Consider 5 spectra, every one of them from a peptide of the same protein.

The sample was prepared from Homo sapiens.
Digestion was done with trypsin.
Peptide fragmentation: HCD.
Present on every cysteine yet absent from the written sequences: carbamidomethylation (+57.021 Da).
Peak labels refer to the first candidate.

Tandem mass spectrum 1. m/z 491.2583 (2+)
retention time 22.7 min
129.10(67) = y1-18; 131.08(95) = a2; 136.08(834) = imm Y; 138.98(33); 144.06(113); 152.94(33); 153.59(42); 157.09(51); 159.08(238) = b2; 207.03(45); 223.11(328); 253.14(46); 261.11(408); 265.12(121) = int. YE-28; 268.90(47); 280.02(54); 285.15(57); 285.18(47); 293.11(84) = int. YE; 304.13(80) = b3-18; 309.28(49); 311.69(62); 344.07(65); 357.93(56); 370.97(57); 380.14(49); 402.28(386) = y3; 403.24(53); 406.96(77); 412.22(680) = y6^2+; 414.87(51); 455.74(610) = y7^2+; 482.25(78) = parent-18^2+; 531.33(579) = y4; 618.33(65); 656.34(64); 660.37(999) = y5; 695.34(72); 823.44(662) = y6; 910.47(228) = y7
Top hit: ASYEEVRK
ID confidence: near certain
Could also be: -

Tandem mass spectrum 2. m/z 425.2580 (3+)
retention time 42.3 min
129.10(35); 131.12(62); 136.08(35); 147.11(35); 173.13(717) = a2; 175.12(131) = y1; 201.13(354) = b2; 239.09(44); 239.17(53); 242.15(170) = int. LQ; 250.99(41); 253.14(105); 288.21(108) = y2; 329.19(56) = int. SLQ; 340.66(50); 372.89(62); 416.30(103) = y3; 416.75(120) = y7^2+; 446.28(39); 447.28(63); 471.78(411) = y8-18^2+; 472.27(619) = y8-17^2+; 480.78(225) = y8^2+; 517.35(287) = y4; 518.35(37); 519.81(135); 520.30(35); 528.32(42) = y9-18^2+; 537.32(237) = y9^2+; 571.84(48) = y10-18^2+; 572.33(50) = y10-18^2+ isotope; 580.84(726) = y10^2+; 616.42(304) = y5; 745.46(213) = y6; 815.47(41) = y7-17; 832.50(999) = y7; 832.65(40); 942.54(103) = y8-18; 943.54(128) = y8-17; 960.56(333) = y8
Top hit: ISLQSEVTKLR
ID confidence: near certain
Could also be: -

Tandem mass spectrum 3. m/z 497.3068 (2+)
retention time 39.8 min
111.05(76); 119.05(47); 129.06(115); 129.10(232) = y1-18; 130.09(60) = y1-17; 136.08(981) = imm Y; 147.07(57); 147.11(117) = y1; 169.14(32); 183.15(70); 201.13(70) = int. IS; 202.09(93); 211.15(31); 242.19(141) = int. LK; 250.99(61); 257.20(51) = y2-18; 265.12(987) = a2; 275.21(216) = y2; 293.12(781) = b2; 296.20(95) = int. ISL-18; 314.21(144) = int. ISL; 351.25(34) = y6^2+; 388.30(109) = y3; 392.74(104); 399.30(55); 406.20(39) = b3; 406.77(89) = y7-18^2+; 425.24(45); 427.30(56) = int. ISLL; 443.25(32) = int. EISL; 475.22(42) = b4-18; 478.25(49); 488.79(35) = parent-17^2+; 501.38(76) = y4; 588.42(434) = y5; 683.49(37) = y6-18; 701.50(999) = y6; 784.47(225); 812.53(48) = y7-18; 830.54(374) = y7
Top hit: YEISLLKK
ID confidence: near certain
Could also be: -

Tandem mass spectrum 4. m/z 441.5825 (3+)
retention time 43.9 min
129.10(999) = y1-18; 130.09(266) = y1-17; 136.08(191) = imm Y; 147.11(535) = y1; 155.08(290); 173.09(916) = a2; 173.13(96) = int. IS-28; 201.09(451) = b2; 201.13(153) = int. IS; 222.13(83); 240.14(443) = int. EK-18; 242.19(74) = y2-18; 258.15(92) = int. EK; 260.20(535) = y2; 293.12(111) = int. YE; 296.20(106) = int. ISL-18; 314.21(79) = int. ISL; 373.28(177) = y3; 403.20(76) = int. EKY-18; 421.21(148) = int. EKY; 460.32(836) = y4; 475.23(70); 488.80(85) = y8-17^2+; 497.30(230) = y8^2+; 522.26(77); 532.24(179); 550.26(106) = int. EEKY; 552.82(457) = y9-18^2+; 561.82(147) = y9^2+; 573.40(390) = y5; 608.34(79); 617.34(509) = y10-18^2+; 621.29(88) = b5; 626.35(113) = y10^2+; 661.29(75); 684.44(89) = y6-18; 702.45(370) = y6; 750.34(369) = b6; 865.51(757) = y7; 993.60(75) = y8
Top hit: AEEKYEISLLK
ID confidence: near certain
Could also be: -

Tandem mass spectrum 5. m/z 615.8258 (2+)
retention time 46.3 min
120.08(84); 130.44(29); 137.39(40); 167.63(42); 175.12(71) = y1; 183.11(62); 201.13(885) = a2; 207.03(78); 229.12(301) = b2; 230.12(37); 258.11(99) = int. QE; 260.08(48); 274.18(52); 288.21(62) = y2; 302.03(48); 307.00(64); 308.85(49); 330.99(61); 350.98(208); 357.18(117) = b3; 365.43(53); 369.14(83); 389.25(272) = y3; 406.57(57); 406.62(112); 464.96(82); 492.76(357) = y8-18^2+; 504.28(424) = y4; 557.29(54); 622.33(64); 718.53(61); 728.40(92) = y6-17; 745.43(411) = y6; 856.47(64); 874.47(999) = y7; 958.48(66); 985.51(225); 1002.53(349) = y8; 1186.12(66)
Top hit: DLQEQLDTLR
ID confidence: near certain
Could also be: -

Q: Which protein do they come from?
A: Translin-associated factor X-interacting protein 1 (TSNAXIP1, Q2TAA8).

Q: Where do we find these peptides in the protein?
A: AEEKYEISLLK (139-149), YEISLLKK (143-150), ISLQSEVTKLR (167-177), DLQEQLDTLR (270-279), ASYEEVRK (280-287).

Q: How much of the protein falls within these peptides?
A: They cover 41 of 658 residues (6%).